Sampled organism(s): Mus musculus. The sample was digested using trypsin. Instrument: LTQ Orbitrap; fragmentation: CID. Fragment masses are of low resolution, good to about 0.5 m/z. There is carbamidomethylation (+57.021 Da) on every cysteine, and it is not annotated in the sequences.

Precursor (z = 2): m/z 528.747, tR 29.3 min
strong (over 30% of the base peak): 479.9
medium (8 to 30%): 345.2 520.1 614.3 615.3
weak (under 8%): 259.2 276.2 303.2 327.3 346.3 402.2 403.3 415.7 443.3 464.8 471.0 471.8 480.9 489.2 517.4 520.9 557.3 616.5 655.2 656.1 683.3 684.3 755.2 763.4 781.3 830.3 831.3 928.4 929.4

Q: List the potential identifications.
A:
- KFS[Phospho]PDVQR 99%

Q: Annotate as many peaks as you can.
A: 303.2 y2, 402.2 y3, 614.3 y5, 781.3 y6, 928.4 y7, 276.2 b2, 655.2 b5, 683.3 y6-H3PO4, 830.3 y7-H3PO4, 345.2 b3-H3PO4, 557.3 b5-H3PO4, 479.9 parent-H3PO4 2+, 403.3 y3 M+1, 615.3 y5 M+1, 656.1 b5 M+1, 684.3 y6-H3PO4 M+1, 831.3 y7-H3PO4 M+1, 929.4 y7 M+1

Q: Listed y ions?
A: y2, y3, y5, y6 and y7.

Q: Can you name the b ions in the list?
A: b2 and b5.

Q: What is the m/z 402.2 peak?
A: m/z 402.2 is labelled y3, which refers to the last 3 residues (VQR), charge 1+.